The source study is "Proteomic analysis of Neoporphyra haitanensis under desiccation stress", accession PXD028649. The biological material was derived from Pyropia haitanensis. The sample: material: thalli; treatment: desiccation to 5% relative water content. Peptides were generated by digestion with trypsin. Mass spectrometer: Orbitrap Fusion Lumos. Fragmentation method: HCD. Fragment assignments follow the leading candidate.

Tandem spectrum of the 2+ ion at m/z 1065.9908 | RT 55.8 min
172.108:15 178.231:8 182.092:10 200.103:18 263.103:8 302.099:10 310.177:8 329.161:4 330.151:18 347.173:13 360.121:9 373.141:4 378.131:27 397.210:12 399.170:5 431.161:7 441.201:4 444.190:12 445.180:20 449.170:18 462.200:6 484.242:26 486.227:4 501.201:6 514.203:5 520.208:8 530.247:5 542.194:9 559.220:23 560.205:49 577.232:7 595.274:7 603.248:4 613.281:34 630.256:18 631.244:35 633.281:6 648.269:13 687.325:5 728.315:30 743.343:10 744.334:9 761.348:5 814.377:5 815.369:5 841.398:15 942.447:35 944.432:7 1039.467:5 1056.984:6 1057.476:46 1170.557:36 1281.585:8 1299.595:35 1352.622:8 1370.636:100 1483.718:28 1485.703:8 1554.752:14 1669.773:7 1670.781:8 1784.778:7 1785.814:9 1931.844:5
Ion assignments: y2 +YK (310.177), y3 +S (397.210), y4 +S (484.242), y5 +E (613.281), y6 +D (728.315), y7 +L (841.398), y8 +T (942.447), y9 +D (1057.476), y10 +L (1170.557), y11 +E (1299.595), y12 +A (1370.636), y13 +I (1483.718), y14 +A (1554.752), y15 +D (1669.773), b2 +QA (200.103), b3 +F (347.173), b4 +D (462.200), b5 +D (577.232), b6 +A (648.269), b7 +I (761.348), y5-H2O (595.274), y9-H2O (1039.467), y11-H2O (1281.585), y12-H2O (1352.622), b2-H2O (182.092), b3-H2O (329.161), b3-NH3 (330.151), b4-H2O (444.190), b4-NH3 (445.180), b5-H2O (559.220), b5-NH3 (560.205), b6-H2O (630.256), b6-NH3 (631.244), b7-H2O (743.343), b7-NH3 (744.334), b8-H2O (814.377), b8-NH3 (815.369), a2 (172.108), prec-H2O 2+ (1056.984), int(FD) (263.103), int(DDA) (302.099), int(FDD) (378.131), int(AFDD) (449.170), y15 isotope (1670.781)
First choice: QAFDDAIAELDTLDESSYK
Conf.: high
PTMs: none; Molecular formula: C92H139N21O37; Calculated monoisotopic mass: 2129.9641 Da; Precursor mass error: +1.4 ppm; Bonds covered: 16 of 18; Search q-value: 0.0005; Neutral mass: 2129.967 Da; Order not fixed by the main ion series: Q1-A2, Y18-K19